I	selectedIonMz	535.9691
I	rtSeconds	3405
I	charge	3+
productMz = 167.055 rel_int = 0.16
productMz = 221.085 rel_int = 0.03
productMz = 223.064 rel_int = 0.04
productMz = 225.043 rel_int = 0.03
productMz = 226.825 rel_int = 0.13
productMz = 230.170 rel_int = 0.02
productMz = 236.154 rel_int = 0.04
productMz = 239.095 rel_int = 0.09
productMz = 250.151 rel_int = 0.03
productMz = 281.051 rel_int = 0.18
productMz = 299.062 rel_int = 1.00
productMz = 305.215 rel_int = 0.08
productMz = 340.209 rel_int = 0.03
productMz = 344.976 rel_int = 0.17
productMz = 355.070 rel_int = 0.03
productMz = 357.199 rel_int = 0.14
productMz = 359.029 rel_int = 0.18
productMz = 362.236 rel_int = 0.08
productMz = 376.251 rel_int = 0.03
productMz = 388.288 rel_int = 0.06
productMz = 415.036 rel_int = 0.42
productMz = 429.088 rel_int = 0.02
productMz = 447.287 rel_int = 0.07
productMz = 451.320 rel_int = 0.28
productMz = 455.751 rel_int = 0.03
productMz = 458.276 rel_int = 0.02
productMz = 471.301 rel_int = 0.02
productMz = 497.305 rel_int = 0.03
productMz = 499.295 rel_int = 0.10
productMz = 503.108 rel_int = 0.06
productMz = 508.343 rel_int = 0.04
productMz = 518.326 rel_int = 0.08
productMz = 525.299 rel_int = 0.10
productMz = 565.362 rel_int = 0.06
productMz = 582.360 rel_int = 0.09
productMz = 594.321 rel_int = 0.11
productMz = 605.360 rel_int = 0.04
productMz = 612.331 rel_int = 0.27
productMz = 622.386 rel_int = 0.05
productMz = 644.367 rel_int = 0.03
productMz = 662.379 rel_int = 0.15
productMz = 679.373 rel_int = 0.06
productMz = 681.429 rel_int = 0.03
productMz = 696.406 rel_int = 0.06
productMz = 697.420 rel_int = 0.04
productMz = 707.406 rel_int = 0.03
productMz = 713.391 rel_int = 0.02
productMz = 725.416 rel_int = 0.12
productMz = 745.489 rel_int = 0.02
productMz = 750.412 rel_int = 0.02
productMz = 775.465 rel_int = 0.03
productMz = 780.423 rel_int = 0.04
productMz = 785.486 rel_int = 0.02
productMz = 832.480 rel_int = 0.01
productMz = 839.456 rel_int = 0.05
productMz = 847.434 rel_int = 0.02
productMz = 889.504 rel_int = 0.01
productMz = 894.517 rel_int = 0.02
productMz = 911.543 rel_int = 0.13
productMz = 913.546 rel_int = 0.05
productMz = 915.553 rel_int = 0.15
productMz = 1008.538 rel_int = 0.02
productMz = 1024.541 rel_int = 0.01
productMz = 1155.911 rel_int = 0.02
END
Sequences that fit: {"(+304.21)-GYSLNANMK(+304.21)": "high, 99%"}
Modified residues: a TMTpro tag on the N-terminus and a TMTpro tag on K9
Molecular formula: C58[13C]14H118N14[15N]4O20S
Explained intensity: 25%
Cleavages seen: 8 of 8
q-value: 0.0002
Protein match: Maltose/maltodextrin transport permease homologue (malF, Q6MNM0)
Protein positions: 289-297
Species: Bdellovibrio bacteriovorus
Neutral mass: 1604.885 Da
Identified fragments:
451.320,y1
582.360,y2
696.406,y3
362.236,b1
525.299,b2
612.331,b3
725.416,b4
839.456,b5
1024.541,b7
679.373,y3-NH3
750.412,y4-NH3
594.321,b3-H2O
707.406,b4-H2O
497.305,a2
697.420,a4
305.215,intact tag

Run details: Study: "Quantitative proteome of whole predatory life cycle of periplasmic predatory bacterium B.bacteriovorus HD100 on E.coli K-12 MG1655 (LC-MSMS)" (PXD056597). Sample from Bdellovibrio bacteriovorus HD100. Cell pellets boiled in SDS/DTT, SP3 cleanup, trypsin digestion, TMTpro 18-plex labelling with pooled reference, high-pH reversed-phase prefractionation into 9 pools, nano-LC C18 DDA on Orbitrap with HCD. Recorded for this sample: strain: HD100 and K-12 MG1655; material: cell pellet; genotype: wild type; medium: Ca/HEPES buffer. The proteins had been digested by trypsin. MS/MS acquired on Orbitrap Fusion Lumos.